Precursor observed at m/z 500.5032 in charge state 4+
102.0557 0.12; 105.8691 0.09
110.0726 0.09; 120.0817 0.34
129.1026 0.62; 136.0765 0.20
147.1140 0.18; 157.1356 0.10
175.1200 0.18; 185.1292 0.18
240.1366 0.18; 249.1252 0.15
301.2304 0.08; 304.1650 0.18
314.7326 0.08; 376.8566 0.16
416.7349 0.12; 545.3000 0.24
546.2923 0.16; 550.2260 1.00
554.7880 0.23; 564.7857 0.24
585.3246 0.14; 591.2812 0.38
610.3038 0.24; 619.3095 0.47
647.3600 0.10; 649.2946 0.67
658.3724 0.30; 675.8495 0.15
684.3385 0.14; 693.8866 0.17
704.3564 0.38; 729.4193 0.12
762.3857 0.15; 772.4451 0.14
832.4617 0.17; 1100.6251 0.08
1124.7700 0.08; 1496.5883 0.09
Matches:
1. RYDDVLEFEKLSAEER | 99%
Modified residues: none | Calculated monoisotopic mass: 1997.9694 Da | Mass error: +7.1 ppm | Explained intensity: 56% | Cleavages seen: 9 of 15 | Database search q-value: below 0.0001 | From protein: 4Fe-4S ferredoxin-type, iron-sulphur binding domain protein (DEACI_4125, A0A8S0WIF5) | Neutral mass: 1997.984 Da
Peak labels: immonium E = 102.0557, immonium F = 120.0817, immonium Y = 136.0765, y1 = 175.1200, y2 = 304.1650, y7++ = 416.7349, b4 = 550.2260, y9++ = 554.7880, y5 = 591.2812, y10-H2O++ = 610.3038, y10++ = 619.3095, b5 = 649.2946, y11++ = 675.8495, y6 = 704.3564, b6 = 762.3857, y7 = 832.4617

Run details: The sample derives from Acididesulfobacillus acetoxydans. The sample: strain: DSM 29876; material: cells; medium: anoxic basal medium with glycerol and yeast extract; time: mid-exponential phase; treatment: sulfate as electron acceptor (20 mM sulfate). The protein sample was treated with trypsin for digestion. MS/MS on Orbitrap Exploris 480, fragmentation by HCD.